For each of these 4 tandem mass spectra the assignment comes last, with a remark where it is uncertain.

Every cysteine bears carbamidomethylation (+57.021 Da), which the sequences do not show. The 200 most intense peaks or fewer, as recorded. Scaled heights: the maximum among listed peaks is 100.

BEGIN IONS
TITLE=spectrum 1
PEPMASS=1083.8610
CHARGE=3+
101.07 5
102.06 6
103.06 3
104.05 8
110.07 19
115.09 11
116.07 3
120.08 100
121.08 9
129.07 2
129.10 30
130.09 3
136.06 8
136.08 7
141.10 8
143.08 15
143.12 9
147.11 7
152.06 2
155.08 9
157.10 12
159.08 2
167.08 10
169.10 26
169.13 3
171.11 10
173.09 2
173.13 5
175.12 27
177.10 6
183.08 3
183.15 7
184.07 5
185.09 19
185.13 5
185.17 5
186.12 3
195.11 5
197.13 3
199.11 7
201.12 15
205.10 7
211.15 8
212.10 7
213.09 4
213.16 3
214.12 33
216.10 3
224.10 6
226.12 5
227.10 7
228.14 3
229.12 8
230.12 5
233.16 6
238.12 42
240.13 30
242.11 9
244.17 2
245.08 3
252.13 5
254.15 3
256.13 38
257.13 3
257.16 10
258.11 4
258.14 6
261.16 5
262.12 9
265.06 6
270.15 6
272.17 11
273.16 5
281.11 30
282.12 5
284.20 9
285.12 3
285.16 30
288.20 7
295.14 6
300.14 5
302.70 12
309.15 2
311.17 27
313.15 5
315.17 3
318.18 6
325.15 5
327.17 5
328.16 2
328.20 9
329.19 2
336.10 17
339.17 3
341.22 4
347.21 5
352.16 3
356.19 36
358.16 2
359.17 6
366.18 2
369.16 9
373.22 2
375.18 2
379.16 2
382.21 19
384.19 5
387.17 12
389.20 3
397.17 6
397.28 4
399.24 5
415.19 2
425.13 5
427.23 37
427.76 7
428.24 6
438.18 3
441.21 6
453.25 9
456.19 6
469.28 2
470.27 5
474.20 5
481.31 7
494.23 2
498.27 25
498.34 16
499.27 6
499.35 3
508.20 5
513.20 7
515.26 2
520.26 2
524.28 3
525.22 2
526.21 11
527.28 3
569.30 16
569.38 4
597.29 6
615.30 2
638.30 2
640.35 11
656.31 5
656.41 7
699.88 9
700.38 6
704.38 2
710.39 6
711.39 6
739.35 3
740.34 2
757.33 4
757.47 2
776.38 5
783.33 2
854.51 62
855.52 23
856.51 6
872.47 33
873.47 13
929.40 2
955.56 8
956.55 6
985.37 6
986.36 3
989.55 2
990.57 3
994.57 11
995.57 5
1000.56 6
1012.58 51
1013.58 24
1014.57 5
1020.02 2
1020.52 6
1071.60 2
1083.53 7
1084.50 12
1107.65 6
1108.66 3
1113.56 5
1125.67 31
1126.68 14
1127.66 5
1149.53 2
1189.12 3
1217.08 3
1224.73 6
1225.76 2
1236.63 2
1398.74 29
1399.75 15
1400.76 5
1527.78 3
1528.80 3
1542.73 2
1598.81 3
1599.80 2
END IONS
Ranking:
  SPAMSSLT(ph)PAHSPGSFSNSTVIGTPTSAPILR as its M+1 isotope - 35%
  SPAMSSLTPAHS(ph)PGSFSNSTVIGTPTSAPILR as its M+1 isotope - 30%
  SPAMSS(ph)LTPAHSPGSFSNSTVIGTPTSAPILR as its M+1 isotope - 5%
Identified fragments (first sequence): {"120.08": "imm. F", "854.51": "y8", "1012.58": "y10", "238.12": "b3-18", "256.13": "b3", "872.47": "y17-17(2+)", "1125.67": "y11", "175.12": "y1", "169.10": "internal PA", "1013.58": "y10 M+1", "855.52": "y8 M+1", "110.07": "imm. H", "185.09": "b2", "498.34": "y4", "201.12": "internal SL", "387.17": "b4", "157.10": "a2", "994.57": "y10-18", "167.08": "b2-18", "171.11": "internal IG", "155.08": "internal PG", "242.11": "internal SPG", "369.16": "b4-18", "121.08": "imm. F M+1", "143.12": "internal IG-28", "141.10": "internal PA-28", "955.56": "y9", "211.15": "internal PI", "104.05": "imm. M", "481.31": "y4-17", "199.11": "internal TP", "656.41": "y6", "288.20": "y2", "427.76": "y8(2+)", "1083.53": "prec(3+)", "183.15": "internal PI-28", "1107.65": "y11-18", "359.17": "a4", "224.10": "internal SPG-18", "456.19": "b5-18", "1224.73": "y12", "956.55": "y9 M+1", "173.13": "internal SL-28", "300.14": "internal PAM", "656.31": "b7-18", "995.57": "y10-18 M+1", "474.20": "b5", "185.17": "internal VI-28", "569.38": "y5", "257.13": "b3 M+1", "213.16": "internal VI", "1189.12": "y24-17(2+)", "1108.66": "y11-18 M+1", "499.35": "y4 M+1", "228.14": "a3", "159.08": "internal GT", "469.28": "y9-18(2+)", "1149.53": "b12-98", "379.16": "internal GSFS"}

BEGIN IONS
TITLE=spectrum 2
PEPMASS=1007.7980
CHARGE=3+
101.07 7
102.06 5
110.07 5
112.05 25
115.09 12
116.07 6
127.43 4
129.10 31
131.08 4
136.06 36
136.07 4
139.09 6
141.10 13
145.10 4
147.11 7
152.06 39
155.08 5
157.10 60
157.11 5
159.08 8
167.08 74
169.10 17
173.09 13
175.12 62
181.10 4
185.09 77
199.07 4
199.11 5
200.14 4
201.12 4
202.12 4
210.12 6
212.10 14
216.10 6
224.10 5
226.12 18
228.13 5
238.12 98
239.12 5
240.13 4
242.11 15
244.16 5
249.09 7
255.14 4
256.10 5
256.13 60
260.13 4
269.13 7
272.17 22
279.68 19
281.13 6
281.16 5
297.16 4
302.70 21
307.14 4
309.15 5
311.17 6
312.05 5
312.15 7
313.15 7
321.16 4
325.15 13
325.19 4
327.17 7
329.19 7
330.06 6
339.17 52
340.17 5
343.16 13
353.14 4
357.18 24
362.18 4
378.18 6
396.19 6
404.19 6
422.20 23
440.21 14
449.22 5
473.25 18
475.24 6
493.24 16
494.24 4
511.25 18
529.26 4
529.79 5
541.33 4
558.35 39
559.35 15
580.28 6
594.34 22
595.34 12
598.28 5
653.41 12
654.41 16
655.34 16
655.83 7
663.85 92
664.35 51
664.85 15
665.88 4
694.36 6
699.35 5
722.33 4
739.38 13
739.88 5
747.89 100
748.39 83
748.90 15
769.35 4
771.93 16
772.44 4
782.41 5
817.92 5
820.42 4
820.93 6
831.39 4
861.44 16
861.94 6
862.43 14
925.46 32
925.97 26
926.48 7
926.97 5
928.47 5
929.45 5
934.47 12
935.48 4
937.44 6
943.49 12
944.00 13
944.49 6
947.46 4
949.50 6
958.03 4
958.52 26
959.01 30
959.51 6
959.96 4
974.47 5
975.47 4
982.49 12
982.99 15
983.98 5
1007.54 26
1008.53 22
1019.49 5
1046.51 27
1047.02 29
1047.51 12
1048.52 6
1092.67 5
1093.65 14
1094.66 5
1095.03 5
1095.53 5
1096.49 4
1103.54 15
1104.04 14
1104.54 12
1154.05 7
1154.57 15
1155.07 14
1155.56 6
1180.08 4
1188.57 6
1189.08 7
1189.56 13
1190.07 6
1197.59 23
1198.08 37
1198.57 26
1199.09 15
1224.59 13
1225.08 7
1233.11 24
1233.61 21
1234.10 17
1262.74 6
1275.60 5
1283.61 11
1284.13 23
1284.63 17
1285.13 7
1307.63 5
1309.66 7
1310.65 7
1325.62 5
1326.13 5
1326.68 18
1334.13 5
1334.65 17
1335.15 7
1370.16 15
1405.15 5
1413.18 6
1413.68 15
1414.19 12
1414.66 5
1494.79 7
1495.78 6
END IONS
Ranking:
  PSATTASTNGANGASAS(ph)PAPGNLSANDNIRR as its M+1 isotope - 90%
  PSATTASTN(deam)GANGASAS(ph)PAPGNLSANDNIRR - 5%
Identified fragments (first sequence): {"747.89": "y14(2+)", "238.12": "b3-18", "663.85": "y12(2+)", "748.39": "y14(2+) M+1", "185.09": "b2", "167.08": "b2-18", "175.12": "y1", "256.13": "b3", "157.10": "a2", "339.17": "b4-18", "664.35": "y12(2+) M+1", "558.35": "y4", "925.46": "y19-98(2+)", "1047.02": "y22-98(2+) M+1", "1046.51": "y22-98(2+)", "925.97": "y19-98(2+) M+1", "357.18": "b4", "1197.59": "y25-98(2+)", "279.68": "y4(2+)", "473.25": "y8(2+)", "1326.68": "y12", "511.25": "b6-18", "226.12": "internal APG", "169.10": "internal PA", "655.34": "y12-17(2+)", "861.44": "y17-98(2+)", "748.90": "y14(2+) M+2", "1413.68": "y30-98(2+) M+1", "664.85": "y12(2+) M+2", "1103.54": "y23-98(2+)", "559.35": "y4 M+1", "242.11": "internal SAT-18", "982.99": "y20-98(2+) M+1", "440.21": "b5-18", "1104.04": "y23-98(2+) M+1", "141.10": "internal PA-28", "343.16": "internal DNI", "173.09": "internal AT", "739.38": "y14-17(2+)", "982.49": "y20-98(2+)", "1414.19": "y30-98(2+) M+2", "1104.54": "y23-98(2+) M+2", "1283.61": "y27-98(2+)", "159.08": "internal SA", "269.13": "internal PGN", "926.48": "y19-98(2+) M+2", "1154.05": "y24-98(2+)", "1309.66": "y12-17", "1494.79": "y14", "655.83": "y12-17(2+) M+1", "861.94": "y17-98(2+) M+1", "216.10": "internal TN", "937.44": "y18-17(2+)", "1413.18": "y30-98(2+)", "782.41": "y15-98(2+)", "598.28": "b7-18", "817.92": "y16-98(2+)", "739.88": "y14-17(2+) M+1", "1334.13": "y28-98(2+)", "155.08": "internal PG", "228.13": "a3", "529.79": "y9(2+)", "974.47": "y19(2+)", "340.17": "b4-18 M+1", "239.12": "b3-18 M+1", "157.11": "y1-18", "260.13": "internal SAT", "831.39": "b9", "541.33": "y4-17", "529.26": "b6", "131.08": "internal SA-28", "201.12": "internal LS", "145.10": "internal AT-28"}

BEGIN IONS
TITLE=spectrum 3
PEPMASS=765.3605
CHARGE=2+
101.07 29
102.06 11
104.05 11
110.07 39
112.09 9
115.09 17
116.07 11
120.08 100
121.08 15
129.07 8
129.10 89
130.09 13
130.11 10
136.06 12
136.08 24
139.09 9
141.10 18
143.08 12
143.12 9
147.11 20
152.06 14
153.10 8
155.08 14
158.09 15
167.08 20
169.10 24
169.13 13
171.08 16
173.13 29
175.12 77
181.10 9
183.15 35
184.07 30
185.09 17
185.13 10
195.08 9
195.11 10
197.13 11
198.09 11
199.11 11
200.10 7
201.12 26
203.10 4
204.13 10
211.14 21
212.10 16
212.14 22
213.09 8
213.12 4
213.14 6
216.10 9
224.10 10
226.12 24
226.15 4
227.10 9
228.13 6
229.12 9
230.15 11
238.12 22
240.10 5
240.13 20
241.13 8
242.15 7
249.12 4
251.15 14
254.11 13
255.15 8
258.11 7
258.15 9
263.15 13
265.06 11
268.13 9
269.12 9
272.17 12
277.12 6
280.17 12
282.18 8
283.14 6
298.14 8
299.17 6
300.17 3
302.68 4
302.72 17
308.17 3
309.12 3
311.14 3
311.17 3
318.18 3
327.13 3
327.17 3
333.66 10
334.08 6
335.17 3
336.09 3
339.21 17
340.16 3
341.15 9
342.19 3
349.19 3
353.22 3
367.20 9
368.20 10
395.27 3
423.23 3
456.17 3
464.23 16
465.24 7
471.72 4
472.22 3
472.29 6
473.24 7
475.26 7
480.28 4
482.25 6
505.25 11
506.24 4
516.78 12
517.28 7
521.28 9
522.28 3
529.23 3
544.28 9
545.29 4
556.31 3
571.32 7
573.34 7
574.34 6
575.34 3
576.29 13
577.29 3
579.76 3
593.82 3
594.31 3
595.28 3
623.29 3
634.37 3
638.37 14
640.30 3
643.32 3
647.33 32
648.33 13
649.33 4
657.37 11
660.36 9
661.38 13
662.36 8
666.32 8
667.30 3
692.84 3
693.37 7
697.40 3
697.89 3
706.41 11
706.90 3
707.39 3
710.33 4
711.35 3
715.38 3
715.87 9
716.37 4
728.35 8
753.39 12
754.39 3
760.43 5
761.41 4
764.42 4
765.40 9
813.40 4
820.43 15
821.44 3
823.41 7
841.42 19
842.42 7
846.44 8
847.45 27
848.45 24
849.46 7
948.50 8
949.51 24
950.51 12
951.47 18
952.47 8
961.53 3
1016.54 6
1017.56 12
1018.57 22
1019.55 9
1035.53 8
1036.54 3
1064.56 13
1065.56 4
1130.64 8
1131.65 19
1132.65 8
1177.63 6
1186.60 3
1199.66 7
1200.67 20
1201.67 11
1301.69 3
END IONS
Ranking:
  S(ph)PSLLMYLAGGRPS as its M+1 isotope - 90%
Identified fragments: {"136.08": "imm. Y", "167.08": "b2-98", "951.47": "y9", "185.09": "y2-18", "820.43": "y8", "1064.56": "y10", "254.11": "b3-98", "657.37": "y7", "104.05": "imm. M", "265.06": "b2", "367.20": "b4-98", "544.28": "y6", "112.09": "imm. R-17", "952.47": "y9 M+1", "334.08": "b3-18", "203.10": "y2", "1065.56": "y10 M+1", "480.28": "b5-98", "545.29": "y6 M+1", "821.44": "y8 M+1"}

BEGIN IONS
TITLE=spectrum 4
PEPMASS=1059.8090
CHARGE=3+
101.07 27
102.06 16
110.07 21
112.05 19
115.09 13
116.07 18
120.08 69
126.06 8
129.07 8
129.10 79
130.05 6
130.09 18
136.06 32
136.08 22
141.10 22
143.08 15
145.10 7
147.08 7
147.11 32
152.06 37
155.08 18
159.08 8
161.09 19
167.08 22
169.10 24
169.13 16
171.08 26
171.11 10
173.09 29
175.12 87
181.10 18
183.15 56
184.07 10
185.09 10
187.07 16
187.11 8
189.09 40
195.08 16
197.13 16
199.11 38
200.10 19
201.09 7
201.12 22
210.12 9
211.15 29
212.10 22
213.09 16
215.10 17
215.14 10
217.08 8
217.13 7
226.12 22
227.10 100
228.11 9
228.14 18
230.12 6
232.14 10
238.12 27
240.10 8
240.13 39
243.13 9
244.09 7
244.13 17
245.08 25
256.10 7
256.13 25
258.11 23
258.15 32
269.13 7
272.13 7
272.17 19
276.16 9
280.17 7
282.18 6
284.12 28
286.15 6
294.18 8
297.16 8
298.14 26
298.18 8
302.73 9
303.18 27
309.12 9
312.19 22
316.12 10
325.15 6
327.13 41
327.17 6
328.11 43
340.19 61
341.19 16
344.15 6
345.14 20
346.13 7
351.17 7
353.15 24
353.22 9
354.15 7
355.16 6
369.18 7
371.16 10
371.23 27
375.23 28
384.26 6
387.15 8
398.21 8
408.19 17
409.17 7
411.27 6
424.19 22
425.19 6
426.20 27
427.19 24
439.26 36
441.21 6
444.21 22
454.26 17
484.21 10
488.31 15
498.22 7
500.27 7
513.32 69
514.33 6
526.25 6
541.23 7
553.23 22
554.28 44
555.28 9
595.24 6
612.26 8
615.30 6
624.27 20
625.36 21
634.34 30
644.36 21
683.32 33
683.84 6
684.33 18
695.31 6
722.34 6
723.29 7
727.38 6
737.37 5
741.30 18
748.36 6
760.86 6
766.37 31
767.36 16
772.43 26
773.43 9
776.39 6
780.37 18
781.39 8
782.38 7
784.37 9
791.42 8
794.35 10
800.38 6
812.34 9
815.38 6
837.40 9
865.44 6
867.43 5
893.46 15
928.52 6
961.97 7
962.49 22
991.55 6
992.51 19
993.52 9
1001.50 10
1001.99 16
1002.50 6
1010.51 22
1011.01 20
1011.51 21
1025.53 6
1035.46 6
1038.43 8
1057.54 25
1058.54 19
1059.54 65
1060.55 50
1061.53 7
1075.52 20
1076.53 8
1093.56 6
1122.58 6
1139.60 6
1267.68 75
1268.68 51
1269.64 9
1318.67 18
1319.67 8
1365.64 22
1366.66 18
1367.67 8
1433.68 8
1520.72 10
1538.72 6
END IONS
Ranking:
  STS(ph)SVDAEAPEIVDETVPLS(ph)ESFHIVEK as its M+2 isotope - 15%
  STSSVDAEAPEIVDET(ph)VPLS(ph)ESFHIVEK as its M+2 isotope - 15%
  STSS(ph)VDAEAPEIVDETVPLS(ph)ESFHIVEK as its M+2 isotope - 15%
  STS(ph)SVDAEAPEIVDETVPLSES(ph)FHIVEK as its M+2 isotope - 10%
Identified fragments (first sequence): {"129.10": "y1-18", "1267.68": "y11-98", "120.08": "imm. F", "1059.54": "y9-98 M+2", "340.19": "internal PEI", "1268.68": "y11-98 M+1", "1060.55": "y9-98 M+3", "554.28": "internal PEIVD", "328.11": "internal DET-18", "189.09": "b2", "439.26": "internal PEIV", "683.32": "y11(2+)", "258.15": "y2-18", "147.11": "y1", "634.34": "y11-98(2+)", "375.23": "y3", "171.08": "b2-18", "772.43": "y6", "298.14": "internal EAP", "1057.54": "y9-98", "258.11": "b3-98", "1365.64": "y11", "444.21": "b5-98", "962.49": "y17-98(2+)", "110.07": "imm. H", "625.36": "y5", "345.14": "b4-98", "1058.54": "y9-98 M+1", "161.09": "a2", "130.09": "y1-17", "102.06": "imm. E", "341.19": "internal PEI M+1", "488.31": "y4", "773.43": "y6 M+1", "276.16": "y2", "298.18": "internal TVP", "387.15": "internal DAEA", "346.13": "internal DET", "369.18": "internal AEAP", "280.17": "internal TVP-18", "344.15": "internal VDE"}

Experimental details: The sample was taken from Neurospora crassa. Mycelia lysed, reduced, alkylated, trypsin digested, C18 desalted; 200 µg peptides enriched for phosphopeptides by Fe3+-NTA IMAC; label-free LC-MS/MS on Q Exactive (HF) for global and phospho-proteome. The digest was prepared with trypsin.